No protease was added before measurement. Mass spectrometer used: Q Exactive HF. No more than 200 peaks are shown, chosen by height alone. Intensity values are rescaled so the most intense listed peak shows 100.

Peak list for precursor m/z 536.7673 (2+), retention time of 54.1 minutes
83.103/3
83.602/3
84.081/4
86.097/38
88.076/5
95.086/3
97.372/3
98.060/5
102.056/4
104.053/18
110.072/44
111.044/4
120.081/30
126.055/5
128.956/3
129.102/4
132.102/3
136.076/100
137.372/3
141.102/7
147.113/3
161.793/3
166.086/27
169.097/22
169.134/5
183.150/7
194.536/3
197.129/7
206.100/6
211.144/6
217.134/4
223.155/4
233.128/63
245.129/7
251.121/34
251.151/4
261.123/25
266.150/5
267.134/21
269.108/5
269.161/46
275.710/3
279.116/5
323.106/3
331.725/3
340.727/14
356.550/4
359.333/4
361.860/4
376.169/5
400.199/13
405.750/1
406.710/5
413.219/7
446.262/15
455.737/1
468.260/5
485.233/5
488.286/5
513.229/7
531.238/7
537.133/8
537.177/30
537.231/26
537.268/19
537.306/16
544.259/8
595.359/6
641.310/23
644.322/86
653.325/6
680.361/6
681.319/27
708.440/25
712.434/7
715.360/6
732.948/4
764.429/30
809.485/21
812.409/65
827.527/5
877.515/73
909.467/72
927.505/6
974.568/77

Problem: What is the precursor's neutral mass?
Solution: (m/z − 1.00728) × 2 = 1071.520 Da.

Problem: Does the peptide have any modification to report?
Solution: No, none to report.

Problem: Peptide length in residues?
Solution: It contains 9 residues.

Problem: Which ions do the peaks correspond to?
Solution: 132.102 = y1, 269.161 = y2, 400.199 = y3, 644.322 = y5, 715.360 = y6, 812.409 = y7, 406.710 = y7++, 909.467 = y8, 261.123 = b2, 251.151 = y2-H2O, 233.128 = a2, 141.102 = PA-CO internal, 169.097 = PA internal, 217.134 = PF-CO internal, 245.129 = PF internal, 251.121 = FM-CO internal, 266.150 = PPA internal, 269.108 = MH internal, 279.116 = FM internal, 376.169 = PFM internal, 413.219 = PAPF internal, 513.229 = PFMH internal, 544.259 = PAPFM internal, 641.310 = PPAPFM internal, 681.319 = PAPFMH internal, 86.097 = imm. L/I, 104.053 = imm. M, 110.072 = imm. H, 120.081 = imm. F, 136.076 = imm. Y

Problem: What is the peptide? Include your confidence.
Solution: YPPAPFMHI (99%)

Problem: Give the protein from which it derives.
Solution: Ubiquitin-associated protein 2-like (UBAP2L, Q14157), residues 1027 to 1035.

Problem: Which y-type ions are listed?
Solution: y1, y2, y3, y5, y6, y7 and y8.